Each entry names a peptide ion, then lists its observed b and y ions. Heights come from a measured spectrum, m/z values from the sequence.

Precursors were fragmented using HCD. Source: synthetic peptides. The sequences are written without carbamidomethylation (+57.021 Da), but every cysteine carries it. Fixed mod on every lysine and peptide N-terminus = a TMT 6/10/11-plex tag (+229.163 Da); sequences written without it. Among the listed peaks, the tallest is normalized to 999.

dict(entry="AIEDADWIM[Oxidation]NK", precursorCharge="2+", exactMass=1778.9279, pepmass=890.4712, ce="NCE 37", mz=[301.207, 376.276, 414.291, 490.319, 543.334, 637.354, 658.361, 729.398, 750.438, 844.425, 936.517, 1030.504, 1122.582, 1143.588, 1366.651], intensity=[559, 260, 300, 260, 220, 60, 659, 140, 20, 999, 50, 340, 20, 210, 10], ann=["b1+", "y1+", "b2+", "y2+", "b3+", "y3+", "b4+", "b5+", "y4+", "b6+", "y5+", "b7+", "y7+", "b8+", "y9+"])

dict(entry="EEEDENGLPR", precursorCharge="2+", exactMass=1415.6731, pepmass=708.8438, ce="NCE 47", mz=[175.119, 272.172, 359.213, 385.256, 442.277, 488.255, 556.320, 617.298, 685.363, 732.325, 800.390, 861.368, 929.432, 975.410, 1032.432, 1058.475], intensity=[803, 999, 695, 109, 282, 478, 391, 326, 456, 934, 87, 434, 65, 239, 239, 65], ann=["y1+", "y2+", "b1+", "y3+", "y4+", "b2+", "y5+", "b3+", "y6+", "b4+", "y7+", "b5+", "y8+", "b6+", "b7+", "y9+"])

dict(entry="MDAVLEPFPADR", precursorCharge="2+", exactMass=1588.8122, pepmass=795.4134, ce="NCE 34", mz=[175.119, 290.146, 361.211, 458.236, 476.238, 547.275, 605.304, 646.343, 702.357, 759.427, 831.400, 888.470, 944.484, 985.523, 1043.552, 1114.589, 1132.591, 1229.616, 1415.708], intensity=[939, 40, 250, 220, 869, 420, 30, 559, 999, 460, 140, 819, 210, 40, 100, 360, 170, 160, 100], ann=["y1+", "y2+", "b1+", "y4+", "b2+", "b3+", "y5+", "b4+", "y6+", "b5+", "y7+", "b6+", "y8+", "b7+", "y9+", "y10+", "b8+", "y11+", "b11+"])